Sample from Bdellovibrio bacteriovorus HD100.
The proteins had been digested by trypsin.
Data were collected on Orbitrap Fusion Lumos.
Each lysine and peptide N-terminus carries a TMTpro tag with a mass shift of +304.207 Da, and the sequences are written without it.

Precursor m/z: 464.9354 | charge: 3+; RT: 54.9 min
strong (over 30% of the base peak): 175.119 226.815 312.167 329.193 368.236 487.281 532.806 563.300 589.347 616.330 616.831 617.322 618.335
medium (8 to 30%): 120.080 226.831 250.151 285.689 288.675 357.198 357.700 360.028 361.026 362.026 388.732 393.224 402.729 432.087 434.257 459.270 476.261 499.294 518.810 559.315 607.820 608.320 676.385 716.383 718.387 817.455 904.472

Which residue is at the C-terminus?
Arginine, R.

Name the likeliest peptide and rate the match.
DRVELFPGR
Probability correct: 99%

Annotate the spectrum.
y1 +R: 175.119
y3 +PG: 329.193
y4 +F: 476.261
y5 +L: 589.347
y6 +E: 718.387
y7 +V: 817.455
y8^2+ +R: 487.281
b2^2+ +DR: 288.675
b4^2+ +VE: 402.729
b5^2+ +L: 459.270
b6^2+ +F: 532.806
y3-NH3: 312.167
b2-NH3: 559.315
imm(F): 120.080

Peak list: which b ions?
b2, b4, b5 and b6.

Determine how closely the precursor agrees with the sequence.
The theoretical value, m/z 464.9355, yields a relative error of -0.2 ppm.

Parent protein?
Metallo-beta-lactamase superfamily protein (Bd2387, Q6MKK1), residues 272 to 280.

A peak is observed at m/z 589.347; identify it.
m/z 589.347 is identified as y5, representing the last 5 residues (LFPGR), charge 1+.